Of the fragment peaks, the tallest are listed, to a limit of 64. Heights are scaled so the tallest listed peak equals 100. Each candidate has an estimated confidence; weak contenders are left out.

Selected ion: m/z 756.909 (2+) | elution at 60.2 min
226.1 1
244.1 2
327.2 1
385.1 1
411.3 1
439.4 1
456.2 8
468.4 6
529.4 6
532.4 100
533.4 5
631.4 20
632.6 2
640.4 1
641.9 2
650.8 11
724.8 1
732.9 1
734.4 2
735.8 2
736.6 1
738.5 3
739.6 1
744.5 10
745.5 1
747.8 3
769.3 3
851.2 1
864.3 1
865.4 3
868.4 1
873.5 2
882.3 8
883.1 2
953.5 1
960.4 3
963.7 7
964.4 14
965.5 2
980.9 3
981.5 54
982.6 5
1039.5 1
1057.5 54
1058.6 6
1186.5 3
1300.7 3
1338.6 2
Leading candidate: VINEPSELVPM[Oxidation]LR
Confidence: 98%
Runners-up: -
Calculated mass: 1511.8018 Da
Bond coverage: 9 of 12
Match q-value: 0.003
Neutral mass: 1511.803 Da
Order not shown by the fragments: V1-I2, P10-L12
Marked peaks:
| m/z | ion |
|---|---|
| 456.2 | b4 |
| 529.4 | y9++ |
| 532.4 | y4 |
| 533.4 | y4 isotope |
| 631.4 | y5 |
| 632.6 | y5 isotope |
| 650.8 | y11++ |
| 744.5 | y6 |
| 745.5 | y6 isotope |
| 747.8 | precursor-H2O++ |
| 769.3 | b7 |
| 865.4 | b8-NH3 |
| 873.5 | y7 |
| 882.3 | b8 |
| 960.4 | y8 |
| 963.7 | b9-H2O |
| 964.4 | b9-NH3 |
| 965.5 | b9-NH3 isotope |
| 981.5 | b9 |
| 982.6 | b9 isotope |
| 1057.5 | y9 |
| 1058.6 | y9 isotope |
| 1186.5 | y10 |
| 1300.7 | y11 |
| 1338.6 | b12 |

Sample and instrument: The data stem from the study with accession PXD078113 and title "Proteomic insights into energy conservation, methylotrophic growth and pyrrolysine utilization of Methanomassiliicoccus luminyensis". Source species: Methanomassiliicoccus luminyensis B10. Recorded for this sample: strain: B10 (DSM 25720); material: cell pellet; medium: Mpt1 medium with 16.7 mM trimethylamine; setting: anoxic batch culture, H2/CO2 80:20, 37 °C, dark; time: early exponential growth phase; extract: whole-cell protein, SDS-PAGE in-gel digest. The digestion used trypsin. Instrument = LTQ Orbitrap; fragmentation = CID. Fragment m/z values are accurate only to about 0.5.